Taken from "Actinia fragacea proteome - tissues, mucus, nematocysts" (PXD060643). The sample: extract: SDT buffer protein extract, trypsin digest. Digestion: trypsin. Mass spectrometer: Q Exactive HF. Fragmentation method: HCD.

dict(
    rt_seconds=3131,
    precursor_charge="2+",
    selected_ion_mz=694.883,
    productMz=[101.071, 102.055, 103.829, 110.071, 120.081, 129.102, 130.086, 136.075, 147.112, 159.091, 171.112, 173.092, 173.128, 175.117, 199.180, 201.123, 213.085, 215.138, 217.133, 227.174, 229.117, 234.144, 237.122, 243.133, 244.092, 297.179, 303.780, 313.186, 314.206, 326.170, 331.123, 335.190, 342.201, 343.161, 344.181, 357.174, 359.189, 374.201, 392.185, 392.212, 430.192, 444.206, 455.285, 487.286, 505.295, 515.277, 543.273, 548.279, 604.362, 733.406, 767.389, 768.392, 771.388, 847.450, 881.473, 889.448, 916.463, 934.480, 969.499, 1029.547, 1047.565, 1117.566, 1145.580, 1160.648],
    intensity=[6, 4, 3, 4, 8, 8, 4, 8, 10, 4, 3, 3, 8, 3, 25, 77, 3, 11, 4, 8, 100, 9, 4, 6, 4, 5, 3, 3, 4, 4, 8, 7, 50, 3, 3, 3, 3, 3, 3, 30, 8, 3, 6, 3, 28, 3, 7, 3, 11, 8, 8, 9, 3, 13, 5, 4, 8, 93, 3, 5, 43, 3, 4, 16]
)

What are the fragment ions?
imm. E at 102.055, y1-H2O at 129.102, y1-NH3 at 130.086, y1 at 147.112, int. IG at 171.112, int. IL-CO at 199.180, a2 at 201.123, int. IL at 227.174, b2 at 229.117, y2 at 234.144, int. NE at 244.092, a3 at 314.206, int. SNE at 331.123, y3 at 335.190, b3 at 342.201, int. NEV at 343.161, int. IGTS at 359.189, y4-H2O at 374.201, y4 at 392.212, int. SNEV at 430.192, int. ISNE at 444.206, b4 at 455.285, y5-H2O at 487.286, y5 at 505.295, y10-H2O++ at 515.277, y6 at 604.362, y7 at 733.406, b7-H2O at 767.389, y8 at 847.450, y9-H2O at 916.463, y9 at 934.480, y10-H2O at 1029.547, y10 at 1047.565, y11 at 1160.648

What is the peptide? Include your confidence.
1. DILISNEVIGTSK (almost certain, 99%)

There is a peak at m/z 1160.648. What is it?
m/z 1160.648 represents y11, namely the last 11 residues (LISNEVIGTSK), charge 1+.

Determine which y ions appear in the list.
y1, y2, y3, y4, y5, y6, y7, y8, y9, y10 and y11.

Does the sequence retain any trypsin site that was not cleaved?
It has none.